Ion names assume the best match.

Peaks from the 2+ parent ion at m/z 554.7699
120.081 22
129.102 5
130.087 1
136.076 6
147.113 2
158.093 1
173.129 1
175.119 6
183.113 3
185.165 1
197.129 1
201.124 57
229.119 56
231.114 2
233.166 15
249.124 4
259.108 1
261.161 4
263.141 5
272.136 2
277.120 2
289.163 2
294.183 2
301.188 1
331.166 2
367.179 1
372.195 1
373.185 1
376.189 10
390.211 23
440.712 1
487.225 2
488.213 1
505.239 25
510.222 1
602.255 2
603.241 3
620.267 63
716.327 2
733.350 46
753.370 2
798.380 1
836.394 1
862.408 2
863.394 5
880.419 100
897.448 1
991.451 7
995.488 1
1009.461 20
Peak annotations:
m/z 880.42: y7+
m/z 620.27: y5+
m/z 201.12: a2+
m/z 229.12: b2+
m/z 733.35: y6+
m/z 505.24: y4+
m/z 390.21: y3+
m/z 120.08: imm F
m/z 1009.46: y8+
m/z 233.17: int FL-CO
m/z 376.19: b3+
m/z 991.45: y8-H2O+
m/z 175.12: y1+
m/z 863.39: y7-NH3+
m/z 261.16: int FL
m/z 249.12: int EF-CO
m/z 603.24: y5-NH3+
m/z 862.41: y7-H2O+
m/z 289.16: y2+
m/z 602.26: y5-H2O+
m/z 272.14: y2-NH3+
m/z 277.12: int EF
m/z 487.23: y4-H2O+
m/z 716.33: y6-NH3+
m/z 488.21: y4-NH3+
m/z 373.19: y3-NH3+
m/z 158.09: y1-NH3+
m/z 440.71: y7++
m/z 367.18: y6++
m/z 259.11: int EF-H2O
Top candidate: VEFLDDTNR
Probability correct: 99%
Precursor mass error: +5.0 ppm
Share of listed intensity explained: 92%
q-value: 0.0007
Residues the ladder does not order: none

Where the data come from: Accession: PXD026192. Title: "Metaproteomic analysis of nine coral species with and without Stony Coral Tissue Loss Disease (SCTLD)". enzyme=trypsin. Instrument for these spectra: Orbitrap Fusion Lumos.